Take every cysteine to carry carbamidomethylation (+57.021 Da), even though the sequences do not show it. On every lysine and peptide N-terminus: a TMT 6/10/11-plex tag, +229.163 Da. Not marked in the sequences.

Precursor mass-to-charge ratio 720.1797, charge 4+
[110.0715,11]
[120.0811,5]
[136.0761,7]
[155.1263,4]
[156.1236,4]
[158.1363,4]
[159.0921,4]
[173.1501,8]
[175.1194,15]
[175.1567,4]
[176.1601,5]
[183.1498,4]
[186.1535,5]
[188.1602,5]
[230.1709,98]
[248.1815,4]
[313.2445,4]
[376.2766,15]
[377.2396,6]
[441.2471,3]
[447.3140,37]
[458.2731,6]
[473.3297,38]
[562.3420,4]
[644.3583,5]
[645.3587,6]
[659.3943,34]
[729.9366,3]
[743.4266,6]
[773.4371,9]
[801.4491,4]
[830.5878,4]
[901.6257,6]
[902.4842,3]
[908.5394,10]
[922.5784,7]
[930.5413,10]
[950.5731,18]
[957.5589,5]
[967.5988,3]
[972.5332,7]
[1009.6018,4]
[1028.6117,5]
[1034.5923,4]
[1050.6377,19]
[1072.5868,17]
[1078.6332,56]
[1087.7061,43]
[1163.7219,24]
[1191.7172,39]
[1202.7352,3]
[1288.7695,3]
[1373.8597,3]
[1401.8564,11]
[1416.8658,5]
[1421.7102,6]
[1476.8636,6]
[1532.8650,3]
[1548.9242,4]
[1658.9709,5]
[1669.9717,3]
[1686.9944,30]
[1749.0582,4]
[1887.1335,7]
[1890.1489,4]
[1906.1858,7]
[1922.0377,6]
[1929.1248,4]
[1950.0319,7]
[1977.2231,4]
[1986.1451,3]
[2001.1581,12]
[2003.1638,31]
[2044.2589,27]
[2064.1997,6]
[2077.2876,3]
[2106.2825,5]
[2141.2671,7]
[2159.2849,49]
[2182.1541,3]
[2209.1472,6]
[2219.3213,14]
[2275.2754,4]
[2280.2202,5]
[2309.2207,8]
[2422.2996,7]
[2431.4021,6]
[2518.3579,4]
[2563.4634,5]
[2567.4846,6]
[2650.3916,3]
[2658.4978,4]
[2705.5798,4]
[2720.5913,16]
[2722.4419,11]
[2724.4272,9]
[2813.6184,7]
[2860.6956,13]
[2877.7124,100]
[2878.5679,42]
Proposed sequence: FSKEQLPIFKAQNPDAK [0.99]
Modified residues: only the fixed ones; Chemical formula: C122[13C]16H221N27[15N]4O34; Calculated mass: 2876.6935 Da; From protein: Transcription factor A, mitochondrial (TFAM, Q00059); Location: 60-76; Protein's organism: Homo sapiens; Precursor neutral mass: 2876.690 Da; Order taken from the database: S2-E4
Peak identities:
120.0811 → immonium F
230.1709 → whole tag
376.2766 → y1
377.2396 → b1
447.3140 → y2
562.3420 → y3
659.3943 → y4
773.4371 → y5
922.5784 → a4
950.5731 → b4
972.5332 → y7
1050.6377 → a5
1078.6332 → b5
1163.7219 → a6
1191.7172 → b6
1288.7695 → b7
1373.8597 → a8
1401.8564 → b8
1476.8636 → y9
1548.9242 → b9
1669.9717 → y11-17
1686.9944 → y11
1906.1858 → b10
1977.2231 → b11
2219.3213 → b13
2431.4021 → b15
2877.7124 → parent

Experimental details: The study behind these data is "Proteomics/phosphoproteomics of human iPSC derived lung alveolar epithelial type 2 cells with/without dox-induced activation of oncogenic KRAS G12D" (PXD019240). This one is from Homo sapiens. Experimental condition: strain: iPSC line with NKX2-1 GFP and SFTPC tdTomato reporters; material: iPSC-derived alveolar epithelial type 2 cells; genotype: doxycycline-inducible KRAS G12D in AAVS1; extract: whole proteome; tmt mix: doxycycline vs vehicle. Protein digestion was performed with trypsin. Instrument: Q Exactive HF-X. Note that fragments of known charge are reported as if singly charged.